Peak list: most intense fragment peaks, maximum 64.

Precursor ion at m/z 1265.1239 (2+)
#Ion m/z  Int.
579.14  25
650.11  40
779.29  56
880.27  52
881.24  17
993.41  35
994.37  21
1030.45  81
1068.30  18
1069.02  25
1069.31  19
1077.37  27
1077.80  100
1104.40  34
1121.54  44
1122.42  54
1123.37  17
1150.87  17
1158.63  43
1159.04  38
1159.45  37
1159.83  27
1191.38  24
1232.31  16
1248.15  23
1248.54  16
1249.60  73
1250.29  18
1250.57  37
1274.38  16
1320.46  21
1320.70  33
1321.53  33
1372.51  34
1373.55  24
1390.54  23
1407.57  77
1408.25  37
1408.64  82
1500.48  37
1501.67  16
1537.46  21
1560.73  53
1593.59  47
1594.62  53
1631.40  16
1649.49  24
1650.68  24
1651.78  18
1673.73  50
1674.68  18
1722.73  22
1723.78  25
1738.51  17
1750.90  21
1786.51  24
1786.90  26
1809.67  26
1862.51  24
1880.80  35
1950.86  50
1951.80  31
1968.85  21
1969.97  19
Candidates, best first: {"VLYWGTSEWSAQQLTEAYAVAR": "99%"}
Modified residues: none | Chemical formula: C116H169N29O35 | Calculated monoisotopic mass: 2528.2336 Da | Precursor error: -0.1 ppm | Cleavages seen: 14 of 21 | Precursor neutral mass: 2528.233 Da | Residues the ladder does not order: V1-L2, W4-T6, Y18-R22
Interpreted peaks:
| m/z | ion |
|---|---|
| 579.14 | y5 |
| 650.11 | y6 |
| 779.29 | y7 |
| 880.27 | y8 |
| 881.24 | y8 13C |
| 993.41 | y9 |
| 994.37 | y9 13C |
| 1077.80 | y19++ |
| 1104.40 | b9-H2O |
| 1121.54 | y10 |
| 1122.42 | b9 |
| 1123.37 | b9 13C |
| 1159.04 | y20++ |
| 1191.38 | b10-H2O |
| 1249.60 | y11 |
| 1320.70 | y12 |
| 1321.53 | y12 13C |
| 1390.54 | b12-H2O or y13-NH3 |
| 1407.57 | y13 |
| 1408.64 | b12 |
| 1593.59 | y14 |
| 1594.62 | y14 13C |
| 1649.49 | b14 |
| 1650.68 | b14 13C |
| 1722.73 | y15 |
| 1723.78 | y15 13C |
| 1750.90 | b15 |
| 1809.67 | y16 |
| 1950.86 | b17 |
| 1951.80 | b17 13C |

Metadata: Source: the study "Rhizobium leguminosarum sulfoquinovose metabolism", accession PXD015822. In terms of species, the sample is from Rhizobium cf. leguminosarum. Digest: trypsin. Setup: LTQ Orbitrap Elite, CID. MS2 resolution: low (0.5 m/z tolerance).